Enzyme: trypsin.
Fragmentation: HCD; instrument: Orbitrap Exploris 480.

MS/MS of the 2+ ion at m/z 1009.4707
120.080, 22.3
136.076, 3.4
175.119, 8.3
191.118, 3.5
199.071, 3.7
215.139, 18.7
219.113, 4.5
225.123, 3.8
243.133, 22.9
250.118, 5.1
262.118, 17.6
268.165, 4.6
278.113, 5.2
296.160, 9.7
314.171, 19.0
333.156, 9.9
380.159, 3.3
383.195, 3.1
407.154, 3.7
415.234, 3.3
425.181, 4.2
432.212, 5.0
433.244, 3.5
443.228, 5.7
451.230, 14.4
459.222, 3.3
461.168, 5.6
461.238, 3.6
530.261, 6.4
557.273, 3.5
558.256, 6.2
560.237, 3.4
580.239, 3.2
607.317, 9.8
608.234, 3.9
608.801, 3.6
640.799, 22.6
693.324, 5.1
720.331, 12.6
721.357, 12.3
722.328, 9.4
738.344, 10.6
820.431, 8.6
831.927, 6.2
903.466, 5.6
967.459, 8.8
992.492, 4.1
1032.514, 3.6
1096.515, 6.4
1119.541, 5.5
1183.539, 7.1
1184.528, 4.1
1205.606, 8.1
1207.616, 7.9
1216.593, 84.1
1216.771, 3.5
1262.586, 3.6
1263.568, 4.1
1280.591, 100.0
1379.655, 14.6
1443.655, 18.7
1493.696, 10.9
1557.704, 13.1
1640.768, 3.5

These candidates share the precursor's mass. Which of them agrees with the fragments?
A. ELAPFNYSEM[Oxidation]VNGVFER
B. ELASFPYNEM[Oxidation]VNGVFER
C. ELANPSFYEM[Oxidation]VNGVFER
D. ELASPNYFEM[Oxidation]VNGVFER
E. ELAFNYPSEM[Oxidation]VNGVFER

E
Matched b and y ions by option: 10 for A, 9 for B, 10 for C, 9 for D and 17 for E.

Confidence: high, 99%
Assigned peaks: y11 1280.591, y11-64 1216.593, b2 243.133, y11^2 640.799, Imm-F 120.080, b3 314.171, y12 1443.655, a2 215.139, int FN 262.118, y12-64 1379.655, y3 451.230, y13 1557.704, b6-18 720.331, y6 721.357, y13-64 1493.696, b6 738.344, int AFN 333.156, y5 607.317, b3-18 296.160, y12^2 722.328, y8 967.459, y7 820.431, y1 175.119, y10 1183.539, y9 1096.515, b5-17 558.256, b4-18 443.228, int PSEM[Oxidation] 461.168, y8-64 903.466, y10-64 1119.541, int NY 278.113, int NY-28 250.118, int AF 219.113, int FNY 425.181, y11-17 1263.568, b2-18 225.123, y11-18 1262.586, y11-64^2 608.801, y9-64 1032.514, b4 461.238, y14-64 1640.768, a4 433.244, int AF-28 191.118, b5-18 557.273, Imm-Y 136.076, int PSEM[Oxidation]V 560.237